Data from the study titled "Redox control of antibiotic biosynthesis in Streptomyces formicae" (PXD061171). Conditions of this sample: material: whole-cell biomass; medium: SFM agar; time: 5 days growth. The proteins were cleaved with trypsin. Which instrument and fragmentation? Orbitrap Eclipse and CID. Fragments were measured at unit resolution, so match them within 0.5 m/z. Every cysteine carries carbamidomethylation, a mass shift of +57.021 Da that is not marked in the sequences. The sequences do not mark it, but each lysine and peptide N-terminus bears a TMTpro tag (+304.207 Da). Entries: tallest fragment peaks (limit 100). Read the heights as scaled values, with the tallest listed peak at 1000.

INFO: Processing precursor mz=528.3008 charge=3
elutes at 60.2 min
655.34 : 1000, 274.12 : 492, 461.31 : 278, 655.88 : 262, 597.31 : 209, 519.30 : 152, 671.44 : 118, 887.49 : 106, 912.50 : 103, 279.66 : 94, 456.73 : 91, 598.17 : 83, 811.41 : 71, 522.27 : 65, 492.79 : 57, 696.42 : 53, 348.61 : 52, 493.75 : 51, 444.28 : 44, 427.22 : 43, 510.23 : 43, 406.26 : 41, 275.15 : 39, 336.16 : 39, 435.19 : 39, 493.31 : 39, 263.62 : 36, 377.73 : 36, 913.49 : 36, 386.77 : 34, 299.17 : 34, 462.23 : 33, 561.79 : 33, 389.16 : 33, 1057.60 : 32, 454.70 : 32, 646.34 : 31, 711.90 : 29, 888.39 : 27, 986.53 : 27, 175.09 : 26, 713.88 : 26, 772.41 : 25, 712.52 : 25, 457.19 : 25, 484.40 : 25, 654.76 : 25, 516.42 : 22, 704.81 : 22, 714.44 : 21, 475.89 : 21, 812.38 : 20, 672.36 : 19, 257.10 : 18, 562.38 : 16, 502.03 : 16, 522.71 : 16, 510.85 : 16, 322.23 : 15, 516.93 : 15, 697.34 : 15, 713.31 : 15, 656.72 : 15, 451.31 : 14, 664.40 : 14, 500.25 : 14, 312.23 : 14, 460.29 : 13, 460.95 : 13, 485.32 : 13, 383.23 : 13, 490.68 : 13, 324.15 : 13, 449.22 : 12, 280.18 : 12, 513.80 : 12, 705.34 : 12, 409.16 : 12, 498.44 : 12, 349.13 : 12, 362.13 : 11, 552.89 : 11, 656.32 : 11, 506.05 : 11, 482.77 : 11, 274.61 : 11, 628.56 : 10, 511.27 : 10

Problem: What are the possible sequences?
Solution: GVPITDVAHDVR (0.99)

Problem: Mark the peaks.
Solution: 175.09 is y1, 274.12 is y2, 389.16 is y3, 263.62 is y4++, 597.31 is y5, 696.42 is y6, 348.61 is y6++, 811.41 is y7, 406.26 is y7++, 912.50 is y8, 456.73 is y8++, 561.79 is y10++, 461.31 is b2, 279.66 is b3++, 671.44 is b4, 772.41 is b5, 887.49 is b6, 986.53 is b7, 1057.60 is b8, 655.34 is b10++, 704.81 is b11++, 462.23 is b2 isotope, 598.17 is y5 isotope, 672.36 is b4 isotope, 697.34 is y6 isotope, 812.38 is y7 isotope, 888.39 is b6 isotope, 913.49 is y8 isotope

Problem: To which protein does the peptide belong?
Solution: Alkaline shock protein 23 (KY5_6522c, A0A291QIA6), residues 120 to 131.